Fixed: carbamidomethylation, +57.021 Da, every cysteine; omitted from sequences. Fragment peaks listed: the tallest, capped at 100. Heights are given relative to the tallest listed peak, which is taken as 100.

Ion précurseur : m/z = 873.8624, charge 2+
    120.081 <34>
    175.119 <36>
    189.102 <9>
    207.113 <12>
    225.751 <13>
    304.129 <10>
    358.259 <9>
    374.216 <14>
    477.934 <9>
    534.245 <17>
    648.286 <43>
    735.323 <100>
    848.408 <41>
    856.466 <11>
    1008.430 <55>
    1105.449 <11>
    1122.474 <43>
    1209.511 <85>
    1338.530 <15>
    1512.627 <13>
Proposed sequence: FSSSESNCLSNCAQR (firm)
Formula: C67H107N23O28S2 | Theoretical neutral mass: 1745.7097 Da | Error: +0.3 ppm | Explained intensity: 91% | Backbone bonds with an ion: 11 of 14 | Source protein: Mitochondrial import inner membrane translocase subunit (LOC101266130, A0A3Q7GYT6) | Protein positions: 48-62 | Species: Solanum lycopersicum | Neutral mass: 1745.710 Da | Order not shown by the fragments: F1-S2, A13-Q14
Interpreted peaks:
imm(F): 120.081
y1: 175.119
a2: 207.113
b3-H2O: 304.129
y3: 374.216
y4: 534.245
y5: 648.286
y6: 735.323
y7: 848.408
y8: 1008.430
y9-NH3: 1105.449
y9: 1122.474
y10: 1209.511
y11: 1338.530
y13: 1512.627

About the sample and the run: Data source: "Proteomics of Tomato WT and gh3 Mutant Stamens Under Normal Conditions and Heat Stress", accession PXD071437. The sample is from Solanum lycopersicum. The digestion used trypsin. Which instrument? Q Exactive.